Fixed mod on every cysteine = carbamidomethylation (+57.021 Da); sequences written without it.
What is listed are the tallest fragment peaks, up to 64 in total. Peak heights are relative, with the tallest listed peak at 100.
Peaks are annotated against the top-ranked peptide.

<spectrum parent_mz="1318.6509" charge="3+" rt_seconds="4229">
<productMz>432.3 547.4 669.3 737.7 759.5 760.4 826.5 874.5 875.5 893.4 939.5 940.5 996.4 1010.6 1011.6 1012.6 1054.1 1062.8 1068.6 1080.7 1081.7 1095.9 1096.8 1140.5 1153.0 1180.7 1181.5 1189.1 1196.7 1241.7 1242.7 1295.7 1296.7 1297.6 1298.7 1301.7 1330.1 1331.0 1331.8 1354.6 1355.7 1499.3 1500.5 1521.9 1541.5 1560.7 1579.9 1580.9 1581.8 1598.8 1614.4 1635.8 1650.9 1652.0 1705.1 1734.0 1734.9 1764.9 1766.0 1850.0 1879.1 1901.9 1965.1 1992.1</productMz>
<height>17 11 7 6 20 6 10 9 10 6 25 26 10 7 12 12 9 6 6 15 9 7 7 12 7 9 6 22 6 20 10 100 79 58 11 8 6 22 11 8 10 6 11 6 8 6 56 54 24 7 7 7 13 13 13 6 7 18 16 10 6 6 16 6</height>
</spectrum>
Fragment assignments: 432.3 y3, 547.4 y4, 759.5 y6, 874.5 y7, 1011.6 y8, 1140.5 y9, 1241.7 y10, 1354.6 y11, 1579.9 y13, 1650.9 y14, 1764.9 y15, 996.4 y17^2, 939.5 b8, 1180.7 b10, 1295.7 b11, 1521.9 b13, 1734.0 b15, 1095.9 b19^2, 1499.3 y26-H2O^2, 760.4 y6+i, 1181.5 b10+i, 1242.7 y10+i, 1296.7 b11+i, 1580.9 y13+i, 1652.0 y14+i, 1734.9 b15+i, 1766.0 y15+i
Peptide call: RHLQAMSDQLDPELVDDLLNAPQLTEHDLVDQER
Assignment confidence: secure, 99%
Alternative assignments: none
Modifications: none
Chemical formula: C167H269N49O60S
Cleavages seen: 17 of 33
Neutral mass: 3952.931 Da
Order not fixed by the main ion series: R1-D8, Q9-L10, P12-E13, L14-V15, P22-Q23, L29-V30, Q32-R34

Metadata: The sample analysed here came from Cutibacterium granulosum DSM 20700. The peptides result from digestion with trypsin. Acquisition details: instrument Orbitrap Fusion Lumos, fragmentation CID. Expect fragment mass errors of up to 0.5 m/z.